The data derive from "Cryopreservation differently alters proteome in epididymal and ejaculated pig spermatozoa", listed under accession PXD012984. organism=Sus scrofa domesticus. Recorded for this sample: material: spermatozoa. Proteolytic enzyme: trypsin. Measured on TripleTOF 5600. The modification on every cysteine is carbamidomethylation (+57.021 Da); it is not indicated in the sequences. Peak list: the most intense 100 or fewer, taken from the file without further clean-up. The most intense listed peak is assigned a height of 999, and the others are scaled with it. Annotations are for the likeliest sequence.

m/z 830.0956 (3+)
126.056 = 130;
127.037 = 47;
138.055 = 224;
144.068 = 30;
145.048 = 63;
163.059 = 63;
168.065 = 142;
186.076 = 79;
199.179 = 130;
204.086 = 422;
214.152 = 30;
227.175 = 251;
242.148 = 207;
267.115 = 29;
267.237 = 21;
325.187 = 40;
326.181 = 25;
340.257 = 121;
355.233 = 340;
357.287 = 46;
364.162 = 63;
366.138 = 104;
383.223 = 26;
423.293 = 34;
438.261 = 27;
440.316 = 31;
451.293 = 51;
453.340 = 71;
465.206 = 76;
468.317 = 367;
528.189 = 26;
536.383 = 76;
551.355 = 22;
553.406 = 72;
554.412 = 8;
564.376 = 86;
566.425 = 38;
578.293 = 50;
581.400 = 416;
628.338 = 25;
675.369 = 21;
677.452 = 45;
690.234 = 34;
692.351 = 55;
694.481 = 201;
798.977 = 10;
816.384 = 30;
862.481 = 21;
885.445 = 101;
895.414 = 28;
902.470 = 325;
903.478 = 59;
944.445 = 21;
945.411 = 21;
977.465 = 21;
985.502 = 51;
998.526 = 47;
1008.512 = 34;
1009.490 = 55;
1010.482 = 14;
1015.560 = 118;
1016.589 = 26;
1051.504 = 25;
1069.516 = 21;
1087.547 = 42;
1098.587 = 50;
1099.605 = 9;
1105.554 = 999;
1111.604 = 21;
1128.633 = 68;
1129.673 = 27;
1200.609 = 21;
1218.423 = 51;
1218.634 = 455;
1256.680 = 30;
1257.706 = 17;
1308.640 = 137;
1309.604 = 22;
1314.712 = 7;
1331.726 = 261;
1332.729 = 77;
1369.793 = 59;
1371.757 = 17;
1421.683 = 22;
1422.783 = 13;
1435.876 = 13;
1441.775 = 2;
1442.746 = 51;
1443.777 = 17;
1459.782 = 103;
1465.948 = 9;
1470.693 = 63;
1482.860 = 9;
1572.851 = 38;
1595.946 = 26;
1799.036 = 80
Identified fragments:
* 138.055 = HexNAc fragment oxonium
* 144.068 = HexNAc fragment oxonium
* 168.065 = HexNAc-2H2O oxonium
* 186.076 = HexNAc-H2O oxonium
* 199.179 = a2
* 204.086 = HexNAc oxonium
* 214.152 = internal LQ-28
* 227.175 = b2
* 242.148 = internal LQ
* 325.187 = internal PLN
* 340.257 = b3
* 355.233 = internal ILQ
* 364.162 = y3
* 366.138 = HexHexNAc oxonium
* 451.293 = b4-17
* 465.206 = y4
* 468.317 = b4
* 528.189 = Hex2HexNAc oxonium
* 553.406 = a5
* 554.412 = a5 iso1
* 564.376 = b5-17
* 578.293 = y5
* 581.400 = b5
* 677.452 = b6-17
* 692.351 = y6
* 694.481 = b6
* 885.445 = y8-17
* 902.470 = y8
* 903.478 = y8 iso1
* 998.526 = y9-17
* 1015.560 = y9
* 1111.604 = y10-17
* 1128.633 = y10
* 1256.680 = y11
* 1369.793 = y12
* 1595.946 = Y0
* 1799.036 = Y1
Top candidate: IILQILPLN[+892.3172]LTCGK
Posterior probability: 90%
Formula: C107H186N20O44S
Calculated monoisotopic mass: 2487.2653 Da
Stretches of unproven order: P7-L8, C12-K14